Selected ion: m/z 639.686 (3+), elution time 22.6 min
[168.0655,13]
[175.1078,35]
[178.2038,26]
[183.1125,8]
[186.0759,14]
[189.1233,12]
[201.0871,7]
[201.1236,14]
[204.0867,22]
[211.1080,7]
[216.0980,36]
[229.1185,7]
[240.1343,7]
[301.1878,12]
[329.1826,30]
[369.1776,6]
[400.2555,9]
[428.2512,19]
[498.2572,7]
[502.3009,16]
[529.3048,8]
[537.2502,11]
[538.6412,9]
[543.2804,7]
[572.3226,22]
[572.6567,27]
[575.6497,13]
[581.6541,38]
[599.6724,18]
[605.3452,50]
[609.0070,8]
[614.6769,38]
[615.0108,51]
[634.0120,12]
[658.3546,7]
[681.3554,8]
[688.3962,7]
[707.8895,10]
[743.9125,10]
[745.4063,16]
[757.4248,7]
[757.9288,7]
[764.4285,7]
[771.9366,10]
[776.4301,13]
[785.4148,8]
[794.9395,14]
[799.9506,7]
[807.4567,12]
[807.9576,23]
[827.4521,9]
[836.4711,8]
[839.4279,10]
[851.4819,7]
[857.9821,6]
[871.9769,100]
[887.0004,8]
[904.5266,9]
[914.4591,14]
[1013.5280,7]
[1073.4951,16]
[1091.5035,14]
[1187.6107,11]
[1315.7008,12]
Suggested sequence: SGALVKGYKVENKPAAEVG (99%)
Modified residues: none; Theoretical neutral mass: 1916.0367 Da; Explained intensity: 44%; Species: Physcomitrium patens; Order taken from the database: S1-G2, G7-Y8, N12-K13, P14-A15, V18-G19
Identified fragments: {"175.1078": "y2+", "216.0980": "b3+", "240.1343": "int PAA", "301.1878": "a4+", "329.1826": "b4+", "369.1776": "int PAAE", "400.2555": "a5+", "428.2512": "b5+", "498.2572": "y10-H2O++", "502.3009": "b10++", "543.2804": "y6+", "634.0120": "precursor-NH3+++", "681.3554": "y13++", "745.4063": "y14++", "771.9366": "b15++", "776.4301": "b8+", "785.4148": "y8+", "794.9395": "y15++", "807.4567": "b16++", "807.9576": "b16++ isotope", "851.4819": "y16++", "871.9769": "b17++", "887.0004": "y17++", "904.5266": "b9+", "914.4591": "y9+", "1013.5280": "y10+"}

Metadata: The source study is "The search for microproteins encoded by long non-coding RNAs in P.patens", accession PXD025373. Organism: Physcomitrium patens. Recorded for this sample: material: gametophore; extract: endogenous peptides. No protease was used to prepare these peptides. Instrument used: Q Exactive HF. Fragmentation used: HCD.